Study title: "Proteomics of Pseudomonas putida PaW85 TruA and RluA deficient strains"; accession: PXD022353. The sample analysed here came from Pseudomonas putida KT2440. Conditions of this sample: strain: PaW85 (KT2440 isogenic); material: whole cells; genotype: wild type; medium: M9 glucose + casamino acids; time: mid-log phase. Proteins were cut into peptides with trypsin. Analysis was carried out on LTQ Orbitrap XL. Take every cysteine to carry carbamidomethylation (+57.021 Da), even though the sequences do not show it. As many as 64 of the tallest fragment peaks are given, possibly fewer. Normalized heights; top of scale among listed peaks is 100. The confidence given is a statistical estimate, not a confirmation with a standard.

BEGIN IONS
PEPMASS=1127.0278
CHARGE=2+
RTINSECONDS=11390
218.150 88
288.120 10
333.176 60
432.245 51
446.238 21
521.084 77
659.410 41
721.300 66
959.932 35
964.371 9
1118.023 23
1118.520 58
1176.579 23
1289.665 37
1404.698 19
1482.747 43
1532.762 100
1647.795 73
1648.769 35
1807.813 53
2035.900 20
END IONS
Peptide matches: {"FGLQCN[+0.9840]GADLSEWDKVVDAK": "99%"}
Cleavages seen: 10 of 19
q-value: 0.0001
Measured neutral mass: 2252.041 Da
Annotation: 218.150 is y2 | 333.176 is y3 | 432.245 is y4 | 659.410 is y6 | 1176.579 is y10 | 1289.665 is y11 | 1404.698 is y12 | 1532.762 is y14 | 1647.795 is y15 | 1807.813 is y16 | 446.238 is b4 | 721.300 is b6 | 964.371 is b9 | 2035.900 is b18 | 959.932 is y17-NH3++ | 1118.023 is precursor-H2O++ | 1118.520 is precursor-NH3++